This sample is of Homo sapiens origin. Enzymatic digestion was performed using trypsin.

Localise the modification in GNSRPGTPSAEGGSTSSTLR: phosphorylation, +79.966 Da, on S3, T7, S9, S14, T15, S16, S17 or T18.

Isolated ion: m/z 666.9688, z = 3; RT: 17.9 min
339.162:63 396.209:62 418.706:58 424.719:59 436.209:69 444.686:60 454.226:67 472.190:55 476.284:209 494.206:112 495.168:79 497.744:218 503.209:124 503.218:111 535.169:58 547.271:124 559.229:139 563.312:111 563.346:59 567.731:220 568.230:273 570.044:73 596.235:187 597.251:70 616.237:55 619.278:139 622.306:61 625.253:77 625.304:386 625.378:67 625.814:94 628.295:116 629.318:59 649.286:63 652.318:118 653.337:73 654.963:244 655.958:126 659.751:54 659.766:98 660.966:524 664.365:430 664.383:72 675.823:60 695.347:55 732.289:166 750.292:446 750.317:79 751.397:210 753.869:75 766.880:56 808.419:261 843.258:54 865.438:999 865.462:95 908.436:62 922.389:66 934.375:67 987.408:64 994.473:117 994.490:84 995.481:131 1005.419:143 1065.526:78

The location is S3: GNS(+79.97)RPGTPSAEGGSTSSTLR. Checked against b4 at 495.168 and y14^2+ at 675.823: S3 fits, no fit for T7. On the basis of b4 at 495.168, y13^2+ at 625.304 and b7 at 750.292, the site that fits is S3, not S9. When tested against y13^2+ at 625.304, b7 at 750.292 and y8 at 808.419, the placement at S3 holds and the placement at S14 does not.

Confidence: 0.95
Fragment ions: [(418.706, "b9-98^2+"), (454.226, "b10-98^2+"), (476.284, "y4"), (494.206, "b10-18^2+"), (495.168, "b4"), (497.744, "y10^2+"), (503.209, "b10^2+"), (559.229, "b11-17^2+"), (563.312, "y5"), (567.731, "b11^2+"), (568.230, "b11^2+ isotope"), (596.235, "b12^2+"), (616.237, "b13-17^2+"), (619.278, "b14-98^2+"), (625.304, "y13^2+"), (652.318, "b7-98"), (659.751, "b14-17^2+"), (660.966, "parent-18^3+"), (664.365, "y6"), (675.823, "y14^2+"), (695.347, "y15-18^2+"), (732.289, "b7-18"), (750.292, "b7"), (751.397, "y7"), (808.419, "y8"), (865.438, "y9"), (934.375, "b9"), (987.408, "b10-18"), (994.473, "y10"), (995.481, "y10 isotope"), (1005.419, "b10"), (1065.526, "y11")]